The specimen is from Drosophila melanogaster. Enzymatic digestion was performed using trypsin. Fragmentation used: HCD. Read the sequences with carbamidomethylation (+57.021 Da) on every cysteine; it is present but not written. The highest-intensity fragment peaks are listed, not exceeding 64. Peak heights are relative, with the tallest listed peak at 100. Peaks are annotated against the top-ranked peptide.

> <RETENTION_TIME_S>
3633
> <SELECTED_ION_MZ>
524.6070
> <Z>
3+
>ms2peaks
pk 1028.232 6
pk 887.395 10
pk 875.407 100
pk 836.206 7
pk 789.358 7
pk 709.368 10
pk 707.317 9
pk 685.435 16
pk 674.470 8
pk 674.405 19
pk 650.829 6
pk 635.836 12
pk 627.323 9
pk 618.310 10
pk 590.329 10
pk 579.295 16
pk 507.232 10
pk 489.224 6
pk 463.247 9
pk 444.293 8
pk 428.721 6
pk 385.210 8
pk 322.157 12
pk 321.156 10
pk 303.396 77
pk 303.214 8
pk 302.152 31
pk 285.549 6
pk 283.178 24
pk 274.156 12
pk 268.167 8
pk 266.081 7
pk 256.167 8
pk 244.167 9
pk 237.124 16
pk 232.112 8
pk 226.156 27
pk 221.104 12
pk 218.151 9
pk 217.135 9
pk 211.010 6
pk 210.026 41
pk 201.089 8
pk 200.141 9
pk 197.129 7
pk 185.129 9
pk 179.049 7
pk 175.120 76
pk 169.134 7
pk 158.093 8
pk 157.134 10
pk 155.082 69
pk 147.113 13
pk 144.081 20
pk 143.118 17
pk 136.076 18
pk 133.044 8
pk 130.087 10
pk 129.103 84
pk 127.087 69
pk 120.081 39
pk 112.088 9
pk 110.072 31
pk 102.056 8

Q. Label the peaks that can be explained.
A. 875.407 y_7, 175.120 y_1, 127.087 a_2, 155.082 b_2, 120.081 imm F, 302.152 b_3, 226.156 internal PK, 283.178 internal GPK, 579.295 y_10(2+), 274.156 a_3, 635.836 y_11(2+), 709.368 y_12(2+), 463.247 y_3, 627.323 y_11-NH3(2+), 112.088 imm R-NH3, 707.317 y_5, 158.093 y_1-NH3, 102.056 imm E, 303.214 y_2, 268.167 internal LGP, 133.044 imm C(cam)

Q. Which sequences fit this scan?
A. GPFLGPKPADECKR (99%)

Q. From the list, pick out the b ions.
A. b2 and b3.

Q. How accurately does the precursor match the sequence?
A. Calculated m/z: 524.6048; error: +4.2 ppm.